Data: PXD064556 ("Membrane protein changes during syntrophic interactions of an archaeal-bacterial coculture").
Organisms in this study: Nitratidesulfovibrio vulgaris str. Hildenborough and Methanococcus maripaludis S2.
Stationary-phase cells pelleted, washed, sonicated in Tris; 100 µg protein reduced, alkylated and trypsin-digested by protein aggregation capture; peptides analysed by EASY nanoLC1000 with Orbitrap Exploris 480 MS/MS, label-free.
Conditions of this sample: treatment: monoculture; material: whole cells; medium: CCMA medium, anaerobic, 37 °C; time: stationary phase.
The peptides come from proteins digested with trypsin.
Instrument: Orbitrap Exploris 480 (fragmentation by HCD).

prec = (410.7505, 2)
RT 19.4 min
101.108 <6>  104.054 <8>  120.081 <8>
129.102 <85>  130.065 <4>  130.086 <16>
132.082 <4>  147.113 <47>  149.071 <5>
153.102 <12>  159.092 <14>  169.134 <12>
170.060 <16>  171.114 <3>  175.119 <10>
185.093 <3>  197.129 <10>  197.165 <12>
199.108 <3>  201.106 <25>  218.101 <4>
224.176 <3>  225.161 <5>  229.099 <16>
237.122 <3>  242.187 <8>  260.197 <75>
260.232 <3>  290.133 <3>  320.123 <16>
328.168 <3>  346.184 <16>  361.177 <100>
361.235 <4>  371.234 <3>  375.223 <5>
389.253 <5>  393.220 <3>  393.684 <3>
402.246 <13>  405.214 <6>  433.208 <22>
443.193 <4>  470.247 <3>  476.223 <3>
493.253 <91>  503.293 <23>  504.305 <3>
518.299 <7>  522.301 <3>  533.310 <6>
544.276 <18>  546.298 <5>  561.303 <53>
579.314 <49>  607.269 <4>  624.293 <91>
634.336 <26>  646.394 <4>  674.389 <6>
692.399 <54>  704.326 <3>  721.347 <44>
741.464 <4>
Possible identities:
#1 KLGFDIK, probability 0.99
Theoretical neutral mass: 819.4854 Da; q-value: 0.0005; Protein's organism: Methanococcus maripaludis; Order taken from the database: G3-F4
What each peak is:
| m/z | ion |
|---|---|
| 101.108 | a1 |
| 120.081 | immonium F |
| 129.102 | y1-18 |
| 130.086 | y1-17 |
| 147.113 | y1 |
| 224.176 | b2-18 |
| 225.161 | b2-17 |
| 242.187 | b2 |
| 260.197 | y2 |
| 320.123 | internal-GFD |
| 375.223 | y3 |
| 433.208 | internal-LGFD |
| 533.310 | a5 |
| 544.276 | b5-17 |
| 561.303 | b5 |
| 579.314 | y5 |
| 646.394 | a6 |
| 674.389 | b6 |
| 692.399 | y6 |
Probable second peptide in the scan: VPMFGNR [z=2] - y1 175.119, b2 197.129, b3 328.168, y3 346.184, y4 493.253, y5 624.293, y6 721.347